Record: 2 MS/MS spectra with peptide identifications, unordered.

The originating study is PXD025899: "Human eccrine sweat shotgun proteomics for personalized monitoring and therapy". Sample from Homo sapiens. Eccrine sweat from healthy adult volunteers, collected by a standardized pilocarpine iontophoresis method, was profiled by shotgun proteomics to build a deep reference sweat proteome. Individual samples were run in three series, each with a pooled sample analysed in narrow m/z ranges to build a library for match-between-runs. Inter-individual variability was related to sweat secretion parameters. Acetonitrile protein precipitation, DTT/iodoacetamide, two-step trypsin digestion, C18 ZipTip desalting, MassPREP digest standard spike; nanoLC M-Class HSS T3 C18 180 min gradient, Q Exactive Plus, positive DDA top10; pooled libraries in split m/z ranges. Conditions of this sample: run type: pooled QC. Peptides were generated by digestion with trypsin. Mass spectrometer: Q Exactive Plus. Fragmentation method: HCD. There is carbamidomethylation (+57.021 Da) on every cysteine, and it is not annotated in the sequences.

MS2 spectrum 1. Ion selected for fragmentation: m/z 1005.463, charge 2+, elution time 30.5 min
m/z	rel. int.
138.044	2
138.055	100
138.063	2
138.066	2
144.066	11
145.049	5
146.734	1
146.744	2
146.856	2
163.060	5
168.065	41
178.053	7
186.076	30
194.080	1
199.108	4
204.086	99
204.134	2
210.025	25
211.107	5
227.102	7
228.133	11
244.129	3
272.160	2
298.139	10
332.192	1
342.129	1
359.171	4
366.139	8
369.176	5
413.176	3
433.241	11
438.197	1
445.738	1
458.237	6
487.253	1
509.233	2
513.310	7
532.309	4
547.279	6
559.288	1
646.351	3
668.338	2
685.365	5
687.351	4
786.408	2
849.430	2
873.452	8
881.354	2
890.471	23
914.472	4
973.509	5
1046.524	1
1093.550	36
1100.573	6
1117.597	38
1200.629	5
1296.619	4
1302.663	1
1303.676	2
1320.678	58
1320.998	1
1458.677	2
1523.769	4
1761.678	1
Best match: VQPFN[Glycan:HexNAc2Hex3]VTQGK [90%]
Calculated mass: 2008.9100 Da
Residues the ladder does not order: V1-Q2, P3-F4, G9-K10
Fragment assignments: 138.055 HexNAc fragment oxonium, 144.066 HexNAc fragment oxonium, 168.065 HexNAc-2H2O oxonium, 186.076 HexNAc-H2O oxonium, 204.086 HexNAc oxonium, 204.134 y_2, 211.107 b_2-NH3, 228.133 b_2, 332.192 y_3, 359.171 PFN internal, 366.139 HexHexNAc oxonium, 433.241 y_4, 445.738 y_8^2, 458.237 PFNV internal, 532.309 y_5, 559.288 PFNVT internal, 646.351 y_6, 668.338 b_6-NH3, 685.365 b_6, 786.408 b_7, 873.452 y_8-NH3, 890.471 y_8, 914.472 b_8, 1117.597 Y0, 1320.678 Y1

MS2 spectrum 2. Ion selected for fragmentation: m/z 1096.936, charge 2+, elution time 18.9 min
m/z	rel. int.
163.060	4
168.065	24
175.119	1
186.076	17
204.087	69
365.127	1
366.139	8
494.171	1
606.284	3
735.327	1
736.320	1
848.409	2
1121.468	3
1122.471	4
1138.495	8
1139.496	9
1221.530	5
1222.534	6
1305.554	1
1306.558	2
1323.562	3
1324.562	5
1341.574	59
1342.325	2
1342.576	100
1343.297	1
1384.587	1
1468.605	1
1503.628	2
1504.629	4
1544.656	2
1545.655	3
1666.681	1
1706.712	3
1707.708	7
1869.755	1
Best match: FGCEIENN[Glycan:HexNAc2Hex4]R [90%]
Calculated mass: 2191.8573 Da
Residues the ladder does not order: F1-C3, I5-N8
Fragment assignments: 168.065 HexNAc-2H2O oxonium, 175.119 y_1, 186.076 HexNAc-H2O oxonium, 204.087 HexNAc oxonium, 365.127 b_3, 366.139 HexHexNAc oxonium, 494.171 b_4, 1138.495 Y0, 1139.496 Y0 iso1, 1341.574 Y1, 1544.656 Y2, 1706.712 Y3